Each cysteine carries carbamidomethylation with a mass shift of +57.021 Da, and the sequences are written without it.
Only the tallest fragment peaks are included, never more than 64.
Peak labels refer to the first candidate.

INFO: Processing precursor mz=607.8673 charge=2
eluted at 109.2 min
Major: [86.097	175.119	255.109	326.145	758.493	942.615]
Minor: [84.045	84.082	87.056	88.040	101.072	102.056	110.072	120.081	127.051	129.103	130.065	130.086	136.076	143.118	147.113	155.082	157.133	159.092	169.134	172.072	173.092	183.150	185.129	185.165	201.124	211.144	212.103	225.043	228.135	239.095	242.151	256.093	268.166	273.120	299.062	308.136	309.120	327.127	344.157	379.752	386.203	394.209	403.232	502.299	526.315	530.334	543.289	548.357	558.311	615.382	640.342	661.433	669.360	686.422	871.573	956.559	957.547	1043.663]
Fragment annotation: 175.119 (y1), 548.357 (y4), 758.493 (y6), 379.752 (y6++), 871.573 (y7), 942.615 (y8), 1043.663 (y9), 172.072 (b2), 273.120 (b3), 344.157 (b4), 255.109 (b3-H2O), 256.093 (b3-NH3), 326.145 (b4-H2O), 327.127 (b4-NH3), 87.056 (a1), 155.082 (internal-TA-H2O), 157.133 (internal-AL-CO), 173.092 (internal-TA), 183.150 (internal-LP-CO), 185.129 (internal-AL), 211.144 (internal-LP), 86.097 (imm. L/I), 120.081 (imm. F)
Top candidate: NGTALPLFLIR
Confidence: very high, 99%
Precursor error: +1.4 ppm | Cleavages seen: 6 of 10 | From protein: GCN5-related N-acetyltransferase (Pden_4313, A1BA33) | Protein positions: 69-79 | Organism: Paracoccus denitrificans

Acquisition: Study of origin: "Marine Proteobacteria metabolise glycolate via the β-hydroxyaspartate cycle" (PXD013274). The sample comes from Paracoccus denitrificans PD1222. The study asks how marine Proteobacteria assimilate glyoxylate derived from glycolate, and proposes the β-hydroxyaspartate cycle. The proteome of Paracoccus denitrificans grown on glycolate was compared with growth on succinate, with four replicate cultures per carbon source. Sample details: strain: PD1222; material: cells; time: mid-exponential phase; extract: SDS lysate, tryptic peptides (SP3). Digestion of the proteins employed trypsin. For these measurements the instrument was Q Exactive.